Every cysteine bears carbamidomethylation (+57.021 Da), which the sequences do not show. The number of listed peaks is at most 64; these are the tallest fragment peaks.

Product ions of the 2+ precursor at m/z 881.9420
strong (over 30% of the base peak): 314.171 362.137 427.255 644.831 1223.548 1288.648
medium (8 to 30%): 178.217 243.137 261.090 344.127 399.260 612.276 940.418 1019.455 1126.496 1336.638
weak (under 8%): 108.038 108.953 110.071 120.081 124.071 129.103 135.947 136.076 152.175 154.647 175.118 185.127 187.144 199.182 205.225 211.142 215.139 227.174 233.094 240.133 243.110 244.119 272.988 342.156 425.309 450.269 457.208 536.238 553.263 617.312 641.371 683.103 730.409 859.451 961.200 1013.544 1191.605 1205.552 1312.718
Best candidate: IEAILPWGPTDIDHW
Confidence: 99%
Other candidates: none found
Molecular formula: C84H119N19O23
Calculated monoisotopic mass: 1761.8726 Da
Precursor mass error: -1.8 ppm
Cleavages seen: 7 of 14
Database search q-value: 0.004
Observed mass: 1761.869 Da
Residues whose order the peaks leave open: I1-E2, G8-D13, H14-W15
Assigned peaks:
  110.07 H immonium
  185.13 internal AI
  199.18 internal IL-CO
  211.14 internal LP
  215.14 a2
  227.17 internal IL
  243.14 b2
  314.17 b3
  342.16 y2
  399.26 a4
  427.26 b4
  612.28 y10++
  940.42 y8
  1126.50 y9
  1223.55 y10
  1336.64 y11

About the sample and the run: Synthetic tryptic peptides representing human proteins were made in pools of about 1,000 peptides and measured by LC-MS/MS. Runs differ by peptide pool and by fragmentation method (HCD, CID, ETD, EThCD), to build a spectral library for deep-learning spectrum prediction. Experimental condition: run type: standard; material: synthetic tryptic peptide pool. Run on Orbitrap Fusion ETD, fragmented with HCD. Sample: chemically synthesised peptides.